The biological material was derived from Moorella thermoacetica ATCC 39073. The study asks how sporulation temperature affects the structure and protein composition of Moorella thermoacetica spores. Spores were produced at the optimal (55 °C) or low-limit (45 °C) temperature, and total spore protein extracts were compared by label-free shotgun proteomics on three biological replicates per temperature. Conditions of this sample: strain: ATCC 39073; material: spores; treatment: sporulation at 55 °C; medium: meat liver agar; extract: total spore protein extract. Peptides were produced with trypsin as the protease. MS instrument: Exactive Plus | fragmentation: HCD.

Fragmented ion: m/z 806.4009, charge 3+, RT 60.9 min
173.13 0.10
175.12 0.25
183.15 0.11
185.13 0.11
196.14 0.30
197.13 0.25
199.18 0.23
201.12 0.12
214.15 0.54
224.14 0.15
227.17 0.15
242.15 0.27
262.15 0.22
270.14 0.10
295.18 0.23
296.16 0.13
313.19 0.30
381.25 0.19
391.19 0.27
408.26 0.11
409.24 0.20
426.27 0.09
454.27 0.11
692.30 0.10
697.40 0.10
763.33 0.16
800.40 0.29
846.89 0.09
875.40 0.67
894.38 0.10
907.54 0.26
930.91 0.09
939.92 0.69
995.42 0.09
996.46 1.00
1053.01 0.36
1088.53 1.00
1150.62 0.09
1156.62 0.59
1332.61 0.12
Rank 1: QIAILEGGGRVEQATMAWDESR
Confidence: 99%
Mods: none | Molecular formula: C102H165N31O35S | Precursor error: +0.2 ppm | Measured neutral mass: 2416.181 Da | Stretches of unproven order: Q1-I2, G8-A14, W18-D19
Identified fragments:
173.13 0.10 = ?
175.12 0.25 = y1
183.15 0.11 = ?
185.13 0.11 = int(IA)
196.14 0.30 = ?
197.13 0.25 = ?
199.18 0.23 = int(IL-CO)
201.12 0.12 = ?
214.15 0.54 = a2
224.14 0.15 = b2-H2O
227.17 0.15 = int(IL)
242.15 0.27 = b2
262.15 0.22 = y2
270.14 0.10 = ?
295.18 0.23 = b3-H2O
296.16 0.13 = b3-NH3
313.19 0.30 = b3
381.25 0.19 = ?
391.19 0.27 = y3
408.26 0.11 = b4-H2O
409.24 0.20 = b4-NH3
426.27 0.09 = b4
454.27 0.11 = ?
692.30 0.10 = y5
697.40 0.10 = ?
763.33 0.16 = y6
800.40 0.29 = precursor-H2O(3+)
846.89 0.09 = y15(2+)
875.40 0.67 = y16(2+)
894.38 0.10 = y7
907.54 0.26 = ?
930.91 0.09 = y17-H2O(2+)
939.92 0.69 = y17(2+)
995.42 0.09 = y8
996.46 1.00 = y18(2+)
1053.01 0.36 = y19(2+)
1088.53 1.00 = y20(2+)
1150.62 0.09 = ?
1156.62 0.59 = ?
1332.61 0.12 = ?